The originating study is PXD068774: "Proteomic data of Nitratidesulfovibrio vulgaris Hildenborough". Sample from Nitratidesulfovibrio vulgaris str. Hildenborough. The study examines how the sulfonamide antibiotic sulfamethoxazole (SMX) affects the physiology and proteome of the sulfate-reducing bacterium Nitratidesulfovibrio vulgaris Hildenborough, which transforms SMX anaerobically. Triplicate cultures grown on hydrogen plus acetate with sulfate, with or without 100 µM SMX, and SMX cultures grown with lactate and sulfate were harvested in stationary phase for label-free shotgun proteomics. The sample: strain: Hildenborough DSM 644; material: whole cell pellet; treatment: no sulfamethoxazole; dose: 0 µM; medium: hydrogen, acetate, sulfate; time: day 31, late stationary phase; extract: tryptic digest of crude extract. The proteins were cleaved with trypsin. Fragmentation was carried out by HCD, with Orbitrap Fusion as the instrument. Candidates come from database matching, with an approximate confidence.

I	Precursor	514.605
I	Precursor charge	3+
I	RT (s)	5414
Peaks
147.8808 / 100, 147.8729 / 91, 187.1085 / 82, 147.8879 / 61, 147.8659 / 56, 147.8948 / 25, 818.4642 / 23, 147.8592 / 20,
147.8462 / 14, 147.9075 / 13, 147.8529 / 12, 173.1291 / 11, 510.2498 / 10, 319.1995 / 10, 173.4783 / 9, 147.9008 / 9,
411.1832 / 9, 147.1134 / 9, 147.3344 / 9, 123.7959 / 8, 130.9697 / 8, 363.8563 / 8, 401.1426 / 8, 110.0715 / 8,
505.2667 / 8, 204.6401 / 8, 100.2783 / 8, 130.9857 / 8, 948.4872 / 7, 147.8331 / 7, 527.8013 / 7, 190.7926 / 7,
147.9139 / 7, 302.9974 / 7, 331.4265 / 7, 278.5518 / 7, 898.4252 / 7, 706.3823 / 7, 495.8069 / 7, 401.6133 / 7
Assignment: DVC[Carbamidomethyl]IHVISLADTAK (90%)
PTMs: carbamidomethylation on C3 | Intensity explained: 23% | Bond coverage: 5 of 13 | Protein's organism: Nitratidesulfovibrio vulgaris
Assigned peaks: 110.07 [immonium H] | 147.11 [y1] | 187.11 [a2] | 319.20 [y3] | 411.18 [internal C[Carbamidomethyl]IH] | 505.27 [y5] | 510.25 [internal VC[Carbamidomethyl]IH] | 527.80 [y10(2+)] | 818.46 [y8]